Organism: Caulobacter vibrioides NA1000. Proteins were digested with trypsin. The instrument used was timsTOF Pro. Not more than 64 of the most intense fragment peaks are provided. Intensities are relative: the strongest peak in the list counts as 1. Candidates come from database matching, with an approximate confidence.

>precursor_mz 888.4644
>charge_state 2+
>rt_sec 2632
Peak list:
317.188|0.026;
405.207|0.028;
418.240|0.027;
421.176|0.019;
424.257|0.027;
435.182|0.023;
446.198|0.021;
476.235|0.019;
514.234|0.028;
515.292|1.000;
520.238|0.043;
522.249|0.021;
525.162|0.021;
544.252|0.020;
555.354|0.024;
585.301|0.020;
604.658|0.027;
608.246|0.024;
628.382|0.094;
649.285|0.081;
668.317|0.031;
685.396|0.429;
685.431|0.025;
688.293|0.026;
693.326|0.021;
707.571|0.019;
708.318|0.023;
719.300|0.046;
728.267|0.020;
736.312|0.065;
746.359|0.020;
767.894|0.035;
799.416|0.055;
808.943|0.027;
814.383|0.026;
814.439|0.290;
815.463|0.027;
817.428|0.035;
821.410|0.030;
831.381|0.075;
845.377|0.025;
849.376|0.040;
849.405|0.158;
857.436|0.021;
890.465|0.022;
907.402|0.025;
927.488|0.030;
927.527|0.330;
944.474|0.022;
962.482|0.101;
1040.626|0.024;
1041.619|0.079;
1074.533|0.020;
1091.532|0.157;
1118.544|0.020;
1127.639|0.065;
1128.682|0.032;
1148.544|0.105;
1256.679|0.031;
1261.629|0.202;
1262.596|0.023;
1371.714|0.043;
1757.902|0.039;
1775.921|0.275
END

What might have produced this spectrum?
- AAVYDESLLEGIPTAAR (prob. 99%)

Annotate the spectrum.
mz,ion
317.19,y3 +AAR
418.24,y4 +T
515.29,y5 +P
628.38,y6 +I
685.40,y7 +G
814.44,y8 +E
927.53,y9 +L
1040.63,y10 +L
1127.64,y11 +S
1256.68,y12 +E
1371.71,y13 +D
767.89,y14^2 +Y
817.43,y15^2 +V
405.21,b4
520.24,b5 +D
649.29,b6 +E
736.31,b7 +S
849.41,b8 +L
962.48,b9 +L
1091.53,b10 +E
1148.54,b11 +G
1261.63,b12 +I
831.38,b8-H2O
944.47,b9-H2O
708.32,a7
1775.92,parent

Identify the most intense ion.
The identity of the m/z 515.292 peak is y5: the last 5 residues (PTAAR), charge 1+.

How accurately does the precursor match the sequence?
Calculation gives m/z 888.4623, hence an error of +2.3 ppm.

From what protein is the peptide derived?
Chemotaxis protein methyltransferase (CCNA_00444, A0A0H3C6W0), residues 173 to 189.